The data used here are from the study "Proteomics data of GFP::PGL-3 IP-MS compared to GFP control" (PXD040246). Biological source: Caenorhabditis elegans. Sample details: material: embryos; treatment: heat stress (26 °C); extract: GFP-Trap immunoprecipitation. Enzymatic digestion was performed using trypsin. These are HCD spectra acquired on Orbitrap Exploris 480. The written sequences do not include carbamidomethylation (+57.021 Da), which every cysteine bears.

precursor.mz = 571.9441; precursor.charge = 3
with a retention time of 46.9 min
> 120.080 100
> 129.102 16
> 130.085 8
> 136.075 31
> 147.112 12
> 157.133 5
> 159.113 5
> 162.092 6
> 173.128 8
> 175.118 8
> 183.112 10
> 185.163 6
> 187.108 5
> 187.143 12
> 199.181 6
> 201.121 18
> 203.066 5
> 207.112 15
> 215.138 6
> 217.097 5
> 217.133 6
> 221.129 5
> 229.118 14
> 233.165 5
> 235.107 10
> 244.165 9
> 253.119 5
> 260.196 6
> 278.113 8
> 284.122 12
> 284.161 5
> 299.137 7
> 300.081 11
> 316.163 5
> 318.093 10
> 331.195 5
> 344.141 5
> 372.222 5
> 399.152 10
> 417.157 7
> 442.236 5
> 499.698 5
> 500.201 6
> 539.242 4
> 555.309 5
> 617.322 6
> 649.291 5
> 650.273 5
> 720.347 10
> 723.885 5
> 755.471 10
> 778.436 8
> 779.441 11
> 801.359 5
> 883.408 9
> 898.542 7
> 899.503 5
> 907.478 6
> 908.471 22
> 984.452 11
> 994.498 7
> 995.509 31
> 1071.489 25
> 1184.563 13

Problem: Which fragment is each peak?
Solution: 147.112 -> y1 +K, 442.236 -> y4 +HGT, 720.347 -> y6 +MF, 883.408 -> y7 +Y, 984.452 -> y8 +T, 1071.489 -> y9 +S, 1184.563 -> y10 +L, 229.118 -> b2 +LD, 344.141 -> b3 +D, 129.102 -> y1-H2O, 130.085 -> y1-NH3, 201.121 -> a2, 300.081 -> internal-DDS-H2O, 318.093 -> internal-DDS, 417.157 -> internal-DDSV, 120.080 -> F immonium, 136.075 -> Y immonium

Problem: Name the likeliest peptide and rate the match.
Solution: LDDSVLSTYMFHGTK
Chance of being right: 99%

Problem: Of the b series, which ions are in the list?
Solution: b2 and b3.

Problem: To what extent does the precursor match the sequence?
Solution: m/z calculated: 571.9433. Resulting error: +1.5 ppm.